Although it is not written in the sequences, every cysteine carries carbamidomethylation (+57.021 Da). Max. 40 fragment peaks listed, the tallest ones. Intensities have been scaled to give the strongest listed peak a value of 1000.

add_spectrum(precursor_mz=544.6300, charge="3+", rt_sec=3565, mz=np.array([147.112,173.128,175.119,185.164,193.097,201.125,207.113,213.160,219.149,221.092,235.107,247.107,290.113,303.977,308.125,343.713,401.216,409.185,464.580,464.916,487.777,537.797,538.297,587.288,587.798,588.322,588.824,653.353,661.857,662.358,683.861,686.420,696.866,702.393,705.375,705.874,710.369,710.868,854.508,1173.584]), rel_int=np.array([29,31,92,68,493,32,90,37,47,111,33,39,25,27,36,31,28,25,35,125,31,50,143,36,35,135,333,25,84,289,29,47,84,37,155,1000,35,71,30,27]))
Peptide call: VIFVGEDAVDAGGVRK [highly likely, 90%]
Molecular formula: C72H118N20O23 | Calculated monoisotopic mass: 1630.8679 Da | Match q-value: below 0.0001 | Protein: Probable E3 ubiquitin-protein ligase HERC4 (HERC4, A0A3Q1LS42) | Order taken from the database: V1-I2, F3-V4, G5-V9, D10-G12, G13-R15
Marked peaks:
y1	147.11
y7	702.39
y12²⁺	587.29
y14²⁺	710.37
b2	213.16
b12	1173.58
a2	185.16

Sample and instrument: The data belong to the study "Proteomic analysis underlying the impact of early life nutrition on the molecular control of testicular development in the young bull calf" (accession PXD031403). The biological material was derived from Bos taurus. Protease for the digest: trypsin. Instrument: Q Exactive, HCD.